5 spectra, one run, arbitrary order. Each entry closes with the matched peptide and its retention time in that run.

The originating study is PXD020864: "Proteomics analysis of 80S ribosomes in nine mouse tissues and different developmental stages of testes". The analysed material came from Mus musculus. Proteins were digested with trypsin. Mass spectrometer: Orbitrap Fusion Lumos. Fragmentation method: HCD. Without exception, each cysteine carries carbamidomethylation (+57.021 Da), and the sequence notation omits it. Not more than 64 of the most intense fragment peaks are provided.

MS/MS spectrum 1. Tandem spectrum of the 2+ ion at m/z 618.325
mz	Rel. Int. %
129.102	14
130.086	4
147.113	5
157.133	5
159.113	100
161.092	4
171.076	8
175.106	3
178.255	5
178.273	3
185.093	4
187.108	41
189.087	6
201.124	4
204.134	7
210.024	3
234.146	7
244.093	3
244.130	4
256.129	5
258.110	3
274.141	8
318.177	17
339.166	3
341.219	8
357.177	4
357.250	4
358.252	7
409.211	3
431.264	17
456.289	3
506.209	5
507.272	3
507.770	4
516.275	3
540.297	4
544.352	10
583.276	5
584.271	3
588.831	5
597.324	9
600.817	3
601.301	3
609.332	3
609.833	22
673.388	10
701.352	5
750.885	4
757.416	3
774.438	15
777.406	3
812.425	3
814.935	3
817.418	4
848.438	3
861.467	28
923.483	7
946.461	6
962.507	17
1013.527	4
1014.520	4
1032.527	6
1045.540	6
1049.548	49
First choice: SVSTSTEIINGK (high)
Fragment annotation:
* 129.102 = y1-H2O
* 130.086 = y1-NH3
* 147.113 = y1
* 159.113 = a2
* 161.092 = internal ST-CO
* 171.076 = internal ST-H2O
* 187.108 = b2
* 189.087 = internal ST
* 204.134 = y2
* 256.129 = b3-H2O
* 274.141 = b3
* 318.177 = y3
* 341.219 = internal IIN
* 357.177 = b4-H2O
* 431.264 = y4
* 516.275 = y10-H2O²⁺
* 544.352 = y5
* 609.332 = p-H2O²⁺
* 673.388 = y6
* 757.416 = y7-NH3
* 774.438 = y7
* 861.467 = y8
* 962.507 = y9
* 1014.520 = b10-H2O
* 1032.527 = b10
* 1049.548 = y10
Retention time: 27.6 min

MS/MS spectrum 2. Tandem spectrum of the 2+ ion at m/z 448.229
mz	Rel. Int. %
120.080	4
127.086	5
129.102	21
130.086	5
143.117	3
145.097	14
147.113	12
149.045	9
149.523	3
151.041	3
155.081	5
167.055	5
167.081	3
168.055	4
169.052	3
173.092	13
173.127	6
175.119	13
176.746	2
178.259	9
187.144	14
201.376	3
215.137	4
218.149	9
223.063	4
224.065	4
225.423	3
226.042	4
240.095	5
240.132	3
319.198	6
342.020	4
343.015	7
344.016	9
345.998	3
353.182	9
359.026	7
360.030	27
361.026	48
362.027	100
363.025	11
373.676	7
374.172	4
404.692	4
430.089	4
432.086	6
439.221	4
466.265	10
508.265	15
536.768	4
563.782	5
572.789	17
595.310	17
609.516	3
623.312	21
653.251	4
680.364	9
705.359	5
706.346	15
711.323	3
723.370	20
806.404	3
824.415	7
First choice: ATQEFTAK (high)
Fragment annotation:
* 120.080 = imm F
* 129.102 = y1-H2O
* 130.086 = y1-NH3
* 145.097 = a2
* 147.113 = y1
* 155.081 = b2-H2O
* 173.092 = b2
* 218.149 = y2
* 319.198 = y3
* 353.182 = y6-H2O²⁺
* 439.221 = p-H2O²⁺
* 466.265 = y4
* 595.310 = y5
* 705.359 = y6-H2O
* 706.346 = y6-NH3
* 723.370 = y6
* 806.404 = y7-H2O
* 824.415 = y7
Retention time: 12.2 min

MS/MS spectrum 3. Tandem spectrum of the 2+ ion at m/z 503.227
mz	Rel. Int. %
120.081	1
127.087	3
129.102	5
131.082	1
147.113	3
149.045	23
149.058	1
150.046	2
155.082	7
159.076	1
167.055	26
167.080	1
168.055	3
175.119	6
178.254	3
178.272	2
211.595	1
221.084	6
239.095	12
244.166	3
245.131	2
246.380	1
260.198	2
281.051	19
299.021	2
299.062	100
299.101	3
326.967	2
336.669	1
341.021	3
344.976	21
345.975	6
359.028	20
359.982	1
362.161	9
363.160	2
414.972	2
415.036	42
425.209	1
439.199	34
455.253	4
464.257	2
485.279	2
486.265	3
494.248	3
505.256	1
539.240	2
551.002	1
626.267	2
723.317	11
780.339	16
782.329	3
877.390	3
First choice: GAPGPSTCMK (high)
Fragment annotation:
* 129.102 = y1-H2O
* 147.113 = y1
* 362.161 = y6²⁺
* 439.199 = y8²⁺
* 626.267 = y5
* 723.317 = y6
* 780.339 = y7
* 877.390 = y8
Retention time: 13.9 min

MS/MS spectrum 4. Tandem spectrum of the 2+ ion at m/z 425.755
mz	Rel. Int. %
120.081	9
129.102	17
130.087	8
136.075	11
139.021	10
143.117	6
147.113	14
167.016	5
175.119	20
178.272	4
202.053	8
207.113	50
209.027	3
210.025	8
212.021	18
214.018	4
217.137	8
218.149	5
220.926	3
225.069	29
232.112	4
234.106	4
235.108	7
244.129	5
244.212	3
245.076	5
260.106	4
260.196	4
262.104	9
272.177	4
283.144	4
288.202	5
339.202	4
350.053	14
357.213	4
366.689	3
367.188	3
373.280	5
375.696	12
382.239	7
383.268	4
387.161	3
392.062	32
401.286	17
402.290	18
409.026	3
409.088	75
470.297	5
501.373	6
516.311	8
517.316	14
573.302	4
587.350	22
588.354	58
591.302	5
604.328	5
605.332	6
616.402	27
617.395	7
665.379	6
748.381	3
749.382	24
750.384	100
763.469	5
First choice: SFDKLLK (high)
Fragment annotation:
* 120.081 = imm F
* 129.102 = y1-H2O
* 130.087 = y1-NH3
* 147.113 = y1
* 207.113 = a2
* 235.108 = b2
* 260.196 = y2
* 373.280 = y3
* 382.239 = y6²⁺
* 501.373 = y4
* 573.302 = b5-H2O
* 616.402 = y5
* 763.469 = y6
Retention time: 27.8 min

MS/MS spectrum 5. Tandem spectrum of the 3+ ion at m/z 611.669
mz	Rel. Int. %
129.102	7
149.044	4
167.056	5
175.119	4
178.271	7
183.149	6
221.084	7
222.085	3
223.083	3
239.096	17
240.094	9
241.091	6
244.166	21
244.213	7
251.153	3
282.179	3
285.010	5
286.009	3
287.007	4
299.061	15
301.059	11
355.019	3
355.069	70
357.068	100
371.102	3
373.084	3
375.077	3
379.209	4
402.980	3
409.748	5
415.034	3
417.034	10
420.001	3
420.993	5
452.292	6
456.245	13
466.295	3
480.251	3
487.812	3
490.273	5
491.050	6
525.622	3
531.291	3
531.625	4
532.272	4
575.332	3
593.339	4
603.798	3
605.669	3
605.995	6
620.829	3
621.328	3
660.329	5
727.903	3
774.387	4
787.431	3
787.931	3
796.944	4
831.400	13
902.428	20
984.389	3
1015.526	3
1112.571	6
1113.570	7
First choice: AGIHTIKPIAGNQEVER (high)
Fragment annotation:
* 175.119 = y1
* 379.209 = b4
* 409.748 = b8²⁺
* 466.295 = b9²⁺
* 480.251 = b5
* 531.291 = y14³⁺
* 531.625 = y14³⁺+i
* 532.272 = y4
* 575.332 = b6-H2O
* 593.339 = b6
* 605.669 = p-H2O³⁺
* 605.995 = p-NH3³⁺
* 620.829 = y11²⁺
* 621.328 = y11²⁺+i
* 660.329 = y5
* 727.903 = y13²⁺
* 774.387 = y6
* 787.431 = y14-H2O²⁺
* 787.931 = y14-NH3²⁺
* 831.400 = y7
* 902.428 = y8
* 1015.526 = y9
* 1112.571 = y10
* 1113.570 = y10+i
Retention time: 24.0 min